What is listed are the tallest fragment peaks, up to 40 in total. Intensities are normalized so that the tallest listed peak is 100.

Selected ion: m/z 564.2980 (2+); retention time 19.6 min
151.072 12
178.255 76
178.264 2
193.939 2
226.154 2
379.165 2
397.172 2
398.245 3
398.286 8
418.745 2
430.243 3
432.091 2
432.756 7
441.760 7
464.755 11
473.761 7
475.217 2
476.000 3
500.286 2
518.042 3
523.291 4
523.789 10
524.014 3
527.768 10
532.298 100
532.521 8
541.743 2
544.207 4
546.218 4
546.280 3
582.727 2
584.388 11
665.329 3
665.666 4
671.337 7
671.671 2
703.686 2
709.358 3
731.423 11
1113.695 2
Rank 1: RLKSVM(+15.99)QSY, probability 99%
Molecular formula: C48H82N14O15S
Precursor mass error: +0.9 ppm
Protein match: Exocyst complex component 3-like protein (EXOC3L1, Q86VI1)
Location: 67-75
Stretches of unproven order: R1-K3, S4-V5
Matched peaks:
m/z 379.165: y3-H2O
m/z 397.172: y3
m/z 398.286: b3
m/z 430.243: b7^2
m/z 464.755: b8-H2O^2
m/z 473.761: b8^2
m/z 532.298: precursor-CH4SO^2
m/z 544.207: y4
m/z 584.388: b5
m/z 731.423: b6

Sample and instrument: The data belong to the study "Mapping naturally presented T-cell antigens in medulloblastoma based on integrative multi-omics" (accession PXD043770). Origin (species): Homo sapiens. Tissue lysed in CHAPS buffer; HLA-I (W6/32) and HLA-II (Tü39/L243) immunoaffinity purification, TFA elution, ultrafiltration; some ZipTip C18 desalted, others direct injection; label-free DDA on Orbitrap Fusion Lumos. Sample details: material: brain tumor tissue; clinical group: medulloblastoma; extract: HLA class I immunoprecipitation (W6/32). No protease was added before measurement. The peptide ions were fragmented by CID; the mass spectrometer was Orbitrap Fusion Lumos.